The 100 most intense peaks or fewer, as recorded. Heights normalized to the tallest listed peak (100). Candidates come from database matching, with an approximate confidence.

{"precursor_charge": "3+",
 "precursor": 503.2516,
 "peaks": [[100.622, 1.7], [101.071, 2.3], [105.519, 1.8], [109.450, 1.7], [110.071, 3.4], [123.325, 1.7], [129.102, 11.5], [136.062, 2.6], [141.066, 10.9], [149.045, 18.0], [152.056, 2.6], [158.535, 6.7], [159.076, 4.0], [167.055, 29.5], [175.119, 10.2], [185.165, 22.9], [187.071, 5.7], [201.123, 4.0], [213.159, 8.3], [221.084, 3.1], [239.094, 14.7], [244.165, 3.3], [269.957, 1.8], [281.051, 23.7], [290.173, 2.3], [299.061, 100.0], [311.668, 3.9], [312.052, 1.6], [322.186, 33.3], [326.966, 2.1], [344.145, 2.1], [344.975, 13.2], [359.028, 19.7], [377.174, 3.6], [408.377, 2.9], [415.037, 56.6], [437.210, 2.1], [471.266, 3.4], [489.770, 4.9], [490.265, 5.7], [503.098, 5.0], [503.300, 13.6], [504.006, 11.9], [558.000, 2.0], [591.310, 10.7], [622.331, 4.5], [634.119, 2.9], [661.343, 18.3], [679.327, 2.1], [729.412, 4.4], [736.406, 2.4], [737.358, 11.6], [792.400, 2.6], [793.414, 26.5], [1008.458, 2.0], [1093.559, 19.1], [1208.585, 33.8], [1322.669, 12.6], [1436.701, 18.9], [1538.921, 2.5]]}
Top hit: ADLDDIKDGKDFR [confident, 99%]
Elemental formula: C64H102N18O24
Monoisotopic mass: 1506.7314 Da
Precursor error: +1.0 ppm
Share of listed intensity explained: 26%
Bonds covered: 10 of 12
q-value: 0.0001
Order not fixed by the main ion series: I6-K7, G9-K10
Fragment ions: a2 (159.076), y1 (175.119), b2 (187.071), y5^2 (311.668), y2 (322.186), internal DLD (344.145), y3 (437.210), y8^2 (489.770), y5 (622.331), y11^2 (661.343), y6 (737.358), y9 (1093.559), y10 (1208.585), y12 (1436.701)

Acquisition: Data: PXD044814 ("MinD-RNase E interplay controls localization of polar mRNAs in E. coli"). The sample was taken from Escherichia coli. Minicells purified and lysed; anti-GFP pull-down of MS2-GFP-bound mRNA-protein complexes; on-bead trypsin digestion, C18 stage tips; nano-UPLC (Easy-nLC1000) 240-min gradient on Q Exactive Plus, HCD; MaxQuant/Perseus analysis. Recorded for this sample: strain: chi1488 (minicell-producing); material: minicells (cell poles); extract: anti-GFP pull-down of MS2-GFP-bound RNA, on-bead tryptic digest. The protein sample was treated with trypsin for digestion. MS used: Q Exactive Plus. Multiply charged fragments may be listed at their singly charged m/z, since the data were charge-deconvoluted.